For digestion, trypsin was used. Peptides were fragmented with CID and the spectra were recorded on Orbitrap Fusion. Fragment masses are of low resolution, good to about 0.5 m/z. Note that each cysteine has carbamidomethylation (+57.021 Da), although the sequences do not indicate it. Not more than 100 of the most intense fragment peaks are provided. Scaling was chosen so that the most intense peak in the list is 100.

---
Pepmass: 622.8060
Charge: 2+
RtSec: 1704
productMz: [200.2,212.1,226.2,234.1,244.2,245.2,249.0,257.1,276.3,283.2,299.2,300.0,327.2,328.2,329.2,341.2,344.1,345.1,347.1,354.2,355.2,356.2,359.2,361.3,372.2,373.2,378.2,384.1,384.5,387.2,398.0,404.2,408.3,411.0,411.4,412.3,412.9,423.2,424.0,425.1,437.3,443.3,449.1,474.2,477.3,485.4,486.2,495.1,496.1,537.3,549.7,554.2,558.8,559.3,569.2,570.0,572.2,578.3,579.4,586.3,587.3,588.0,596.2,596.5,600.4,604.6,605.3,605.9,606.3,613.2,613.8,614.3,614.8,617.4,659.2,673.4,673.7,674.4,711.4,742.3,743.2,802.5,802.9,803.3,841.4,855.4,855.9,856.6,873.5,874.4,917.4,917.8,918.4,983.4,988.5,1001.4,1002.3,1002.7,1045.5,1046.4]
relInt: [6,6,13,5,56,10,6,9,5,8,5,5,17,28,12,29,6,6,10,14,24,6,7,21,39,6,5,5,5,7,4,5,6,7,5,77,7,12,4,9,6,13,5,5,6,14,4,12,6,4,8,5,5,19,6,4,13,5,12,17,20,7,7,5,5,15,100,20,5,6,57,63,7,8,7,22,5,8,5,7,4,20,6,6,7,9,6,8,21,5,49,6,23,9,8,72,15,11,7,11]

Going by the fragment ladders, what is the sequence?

Precursor neutral mass is 1243.597 Da (m/z 622.8060, charge state 2+).

y ions read from the C-terminal end; the starting point is water plus a proton (19.018):
y2 244.2: +225.2 = possibly K/Q + P
y3 372.2: +128.0 = K/Q
y4 485.4: +113.2 = L/I
y5 586.3: +100.9 = T
y6 673.4: +87.1 = S
y7 802.5: +129.1 = E
y8 917.4: +114.9 = D
y9 988.5: +71.1 = A
y10 1045.5: +57.0 = G
Last y -> MH+ (whole peptide): 199.1 = possibly A + K/Q

b series, read from the N-terminus, beginning at a proton (1.007):
b ion 200.2: +199.2 = possibly A + K/Q
b ion 257.1: +56.9 = G
b ion 328.2: +71.1 = A
b ion 443.3: +115.1 = D
b ion 572.2: +128.9 = E
b ion 659.2: +87.0 = S
b ion 873.5: +214.3 = possibly D + V, or L/I + T
b ion 1001.4: +127.9 = K/Q
What remains between the final b ion and the whole peptide (MH+, less water)? 225.2 = possibly K/Q + P

What the steps support is <199.2>GADESTL(K/Q)<225.2>; they leave the rest open. Each L may be isoleucine.

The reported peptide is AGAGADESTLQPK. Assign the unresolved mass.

AGA weighs 199.096, for the gap of 199.2.
PK weighs 225.148, for the gap of 225.2.
Whole peptide: calculated 1243.604 Da, measured 1243.597.

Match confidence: 99%
What each peak is: 244.2 [y2 +PK] | 372.2 [y3 +Q] | 485.4 [y4 +L] | 586.3 [y5 +T] | 673.4 [y6 +S] | 802.5 [y7 +E] | 917.4 [y8 +D] | 988.5 [y9 +A] | 1045.5 [y10 +G] | 587.3 [y12++ +GA] | 200.2 [b3 +AGA] | 257.1 [b4 +G] | 328.2 [b5 +A] | 443.3 [b6 +D] | 572.2 [b7 +E] | 659.2 [b8 +S] | 873.5 [b10 +TL] | 1001.4 [b11 +Q] | 226.2 [y2-H2O] | 354.2 [y3-H2O] | 355.2 [y3-NH3] | 425.1 [b6-H2O] | 554.2 [b7-H2O] | 742.3 [b9-H2O] | 855.4 [b10-H2O] | 983.4 [b11-H2O] | 614.3 [precursor-H2O++] | 356.2 [y3-NH3 13C] | 373.2 [y3 13C] | 486.2 [y4 13C] | 874.4 [b10 13C] | 1002.3 [b11 13C]